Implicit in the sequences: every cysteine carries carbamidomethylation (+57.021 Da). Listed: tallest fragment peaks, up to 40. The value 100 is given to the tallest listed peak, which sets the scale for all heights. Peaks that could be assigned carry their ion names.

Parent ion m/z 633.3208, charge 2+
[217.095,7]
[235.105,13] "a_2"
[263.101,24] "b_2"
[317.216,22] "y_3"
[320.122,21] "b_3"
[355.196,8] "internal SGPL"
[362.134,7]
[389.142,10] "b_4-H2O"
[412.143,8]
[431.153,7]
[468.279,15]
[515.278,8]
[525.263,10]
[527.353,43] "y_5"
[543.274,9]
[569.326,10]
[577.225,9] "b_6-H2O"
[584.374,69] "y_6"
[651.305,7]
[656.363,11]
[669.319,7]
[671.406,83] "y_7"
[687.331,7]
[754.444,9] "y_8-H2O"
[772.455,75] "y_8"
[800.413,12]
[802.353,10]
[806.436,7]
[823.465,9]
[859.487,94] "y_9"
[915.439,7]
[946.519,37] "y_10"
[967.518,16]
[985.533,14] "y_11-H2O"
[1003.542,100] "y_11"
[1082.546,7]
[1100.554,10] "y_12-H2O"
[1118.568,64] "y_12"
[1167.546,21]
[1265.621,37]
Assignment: FDGSSTSGPLLGK [99%]
Chemical formula: C55H88N14O20; Precursor mass error: -2.3 ppm; Matched intensity: 75%; Backbone bonds with an ion: 9 of 12; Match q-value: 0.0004; Source protein: CUB and zona pellucida-like domain-containing protein 1 (Cuzd1, P70412); Precursor neutral mass: 1264.627 Da; Cleavage: one end was not made by the enzyme

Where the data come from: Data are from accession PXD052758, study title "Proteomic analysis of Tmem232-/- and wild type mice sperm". Biological source: Mus musculus. The sample: material: sperm from caudal epididymis; time: 8 weeks old; multiplexed genotypes: Tmem232 knockout and wild type. enzyme=trypsin. Spectra from timsTOF Pro. Charge deconvolution was applied to those fragments whose charge was readable.